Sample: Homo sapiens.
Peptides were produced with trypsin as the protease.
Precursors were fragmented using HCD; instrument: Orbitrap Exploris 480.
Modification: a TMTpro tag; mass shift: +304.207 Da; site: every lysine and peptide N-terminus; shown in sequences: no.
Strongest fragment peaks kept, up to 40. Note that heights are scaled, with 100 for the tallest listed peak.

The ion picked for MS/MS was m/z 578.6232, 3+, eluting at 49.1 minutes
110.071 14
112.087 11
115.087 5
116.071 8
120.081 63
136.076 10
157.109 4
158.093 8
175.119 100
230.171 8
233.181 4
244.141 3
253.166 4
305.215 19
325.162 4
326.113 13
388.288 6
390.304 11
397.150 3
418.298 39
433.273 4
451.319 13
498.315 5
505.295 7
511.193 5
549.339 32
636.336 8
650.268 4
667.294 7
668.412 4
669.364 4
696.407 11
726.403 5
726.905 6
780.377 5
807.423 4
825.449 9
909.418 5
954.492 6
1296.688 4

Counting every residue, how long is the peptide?
It contains 11 residues.

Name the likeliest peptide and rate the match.
LMFEELRNAC[Trioxidation]R
Conf.: 0.90
Also possible: none in contention

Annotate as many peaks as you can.
112.087 is Imm-R-NH3 | 120.081 is Imm-F | 157.109 is y1-H2O | 158.093 is y1-NH3 | 175.119 is y1 | 305.215 is intact tag | 326.113 is y2 | 390.304 is a1 | 397.150 is y3 | 418.298 is b1 | 511.193 is y4 | 549.339 is b2 | 650.268 is y5-NH3 | 667.294 is y5 | 668.412 is a3 | 669.364 is b8 2+ | 696.407 is b3 | 780.377 is y6 | 825.449 is b4 | 909.418 is y7 | 954.492 is b5

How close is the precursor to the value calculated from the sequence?
The deviation from the calculated m/z of 578.6260 is -4.8 ppm.